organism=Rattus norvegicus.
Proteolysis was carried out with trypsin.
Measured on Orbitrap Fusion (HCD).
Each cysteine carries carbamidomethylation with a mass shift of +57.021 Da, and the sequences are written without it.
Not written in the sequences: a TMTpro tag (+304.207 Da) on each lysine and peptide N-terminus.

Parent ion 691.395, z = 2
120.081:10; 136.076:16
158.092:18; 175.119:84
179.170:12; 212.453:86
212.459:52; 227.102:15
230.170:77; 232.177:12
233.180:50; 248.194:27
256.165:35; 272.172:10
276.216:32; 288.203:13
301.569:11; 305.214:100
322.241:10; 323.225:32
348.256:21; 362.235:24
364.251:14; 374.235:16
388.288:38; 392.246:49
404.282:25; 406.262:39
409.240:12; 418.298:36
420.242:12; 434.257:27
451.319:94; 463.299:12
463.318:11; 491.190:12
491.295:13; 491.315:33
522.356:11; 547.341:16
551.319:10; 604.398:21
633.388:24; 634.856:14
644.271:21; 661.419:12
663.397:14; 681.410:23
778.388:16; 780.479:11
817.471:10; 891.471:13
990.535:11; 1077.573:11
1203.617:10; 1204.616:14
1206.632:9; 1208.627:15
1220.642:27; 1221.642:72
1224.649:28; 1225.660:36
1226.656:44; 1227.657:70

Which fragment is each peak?
y1 175.119
y2 288.203
y7 778.388
y8 891.471
y9 990.535
b1 392.246
b2 491.315
b3 604.398
b4 661.419
y1-NH3 158.092
b6-H2O 817.471
a1 364.251
a2 463.318
whole tag 305.214

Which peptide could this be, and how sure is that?
SVIGSSCVIR, 0.99

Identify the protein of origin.
Translation initiation factor eIF2B subunit gamma (Eif2b3, P70541), residues 373 to 382.